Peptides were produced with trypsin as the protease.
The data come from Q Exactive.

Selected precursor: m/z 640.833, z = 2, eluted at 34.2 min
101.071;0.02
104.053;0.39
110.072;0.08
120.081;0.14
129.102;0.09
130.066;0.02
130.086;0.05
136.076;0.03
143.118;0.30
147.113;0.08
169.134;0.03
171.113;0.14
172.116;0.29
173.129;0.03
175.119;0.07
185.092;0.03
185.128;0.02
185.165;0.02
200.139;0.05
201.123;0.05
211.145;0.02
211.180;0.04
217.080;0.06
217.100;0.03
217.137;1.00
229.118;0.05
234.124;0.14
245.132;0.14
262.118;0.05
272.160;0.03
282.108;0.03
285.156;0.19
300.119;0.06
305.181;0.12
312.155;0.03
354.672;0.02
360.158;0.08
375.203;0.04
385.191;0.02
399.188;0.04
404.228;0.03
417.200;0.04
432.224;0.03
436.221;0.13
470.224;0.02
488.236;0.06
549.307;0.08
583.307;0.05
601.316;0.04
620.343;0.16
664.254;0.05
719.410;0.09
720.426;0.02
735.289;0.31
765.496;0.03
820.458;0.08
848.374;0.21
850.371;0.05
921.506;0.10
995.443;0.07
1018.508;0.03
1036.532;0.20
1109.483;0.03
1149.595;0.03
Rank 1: MLDTTVALMSAK
Reliability: confident, 99%
Alternative assignments: none found
Intensity explained: 58% | Bonds covered: 9 of 11 | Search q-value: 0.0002 | Precursor neutral mass: 1279.651 Da | Residues whose order the peaks leave open: M1-L2, S10-A11
Ion assignments: 147.113: y1, 305.181: y3, 436.221: y4, 549.307: y5, 620.343: y6, 719.410: y7, 820.458: y8, 921.506: y9, 1036.532: y10, 245.132: b2, 360.158: b3, 129.102: y1-H2O, 130.086: y1-NH3, 200.139: y2-H2O, 201.123: y2-NH3, 217.137: a2, 143.118: int. VA-CO, 171.113: int. VA, 185.128: int. AL, 217.080: int. DT, 229.118: int. LD, 272.160: int. TVA, 417.200: int. DTTV, 104.053: imm M